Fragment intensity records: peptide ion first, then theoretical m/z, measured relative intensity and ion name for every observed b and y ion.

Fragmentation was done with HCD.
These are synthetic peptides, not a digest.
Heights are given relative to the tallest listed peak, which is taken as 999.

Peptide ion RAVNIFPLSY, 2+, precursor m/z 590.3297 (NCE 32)
#1 182.081 (310) "y1"
#2 269.113 (300) "y2"
#3 277.674 (30) "b5++"
#4 351.208 (110) "b6++"
#5 399.735 (70) "b7++"
#6 441.257 (50) "b4"
#7 479.250 (170) "y4"
#8 554.341 (420) "b5"
#9 626.318 (30) "y5"
#10 701.409 (999) "b6"
#11 911.546 (350) "b8"
#12 998.578 (120) "b9"

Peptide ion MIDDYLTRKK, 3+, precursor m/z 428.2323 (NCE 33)
#1 147.113 (739) "y1"
#2 245.132 (60) "b2"
#3 275.208 (160) "y2"
#4 323.224 (80) "y5++"
#5 404.756 (460) "y6++"
#6 431.309 (140) "y3"
#7 462.269 (300) "y7++"
#8 519.783 (679) "y8++"
#9 532.357 (979) "y4"
#10 576.325 (260) "y9++"
#11 645.441 (999) "y5"
#12 808.504 (440) "y6"
#13 923.531 (340) "y7"
#14 1038.558 (420) "y8"

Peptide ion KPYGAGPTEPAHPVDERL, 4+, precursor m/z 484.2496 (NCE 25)
#1 132.102 (42) "y1"
#2 226.155 (32) "b2"
#3 287.653 (11) "b6++"
#4 345.186 (126) "y9+++"
#5 364.701 (210) "y6++"
#6 386.703 (53) "b8++"
#7 417.246 (84) "y3"
#8 433.230 (105) "y7++"
#9 451.224 (105) "b9++"
#10 454.233 (294) "y12+++"
#11 468.242 (53) "b14+++"
#12 468.749 (42) "y8++"
#13 473.241 (53) "y13+++"
#14 517.277 (999) "b5"
#15 532.273 (42) "y4"
#16 574.298 (463) "b6"
#17 581.796 (137) "y10++"
#18 602.632 (32) "y17+++"
#19 632.320 (242) "y11++"
#20 709.357 (21) "y13++"
#21 728.394 (126) "y6"
#22 772.399 (42) "b8"
#23 773.386 (21) "y15++"
#24 901.441 (21) "b9"

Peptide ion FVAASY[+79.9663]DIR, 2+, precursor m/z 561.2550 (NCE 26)
#1 175.119 (20) "y1"
#2 247.144 (360) "b2"
#3 288.203 (110) "y2"
#4 318.181 (130) "b3"
#5 367.149 (20) "y5++"
#6 389.218 (20) "b4"
#7 402.668 (30) "y6++"
#8 403.230 (10) "y3"
#9 438.187 (80) "y7++"
#10 487.721 (30) "y8++"
#11 646.260 (40) "y4"
#12 733.292 (200) "y5"
#13 804.329 (280) "y6"
#14 834.307 (10) "b7"
#15 875.366 (999) "y7"
#16 974.434 (30) "y8"

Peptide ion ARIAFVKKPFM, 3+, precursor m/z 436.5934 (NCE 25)
#1 150.058 (480) "y1"
#2 206.637 (20) "b4++"
#3 228.146 (30) "b2"
#4 280.171 (40) "b5++"
#5 297.127 (60) "y2"
#6 325.688 (60) "y5++"
#7 341.230 (70) "b3"
#8 375.223 (120) "y6++"
#9 394.180 (240) "y3"
#10 412.267 (450) "b4"
#11 457.800 (140) "b8++"
#12 506.327 (80) "b9++"
#13 522.274 (200) "y4"
#14 559.335 (999) "b5"
#15 579.861 (919) "b10++"
#16 650.369 (549) "y5"
#17 658.404 (250) "b6"
#18 749.438 (140) "y6"
#19 786.498 (110) "b7"
#20 914.593 (80) "b8"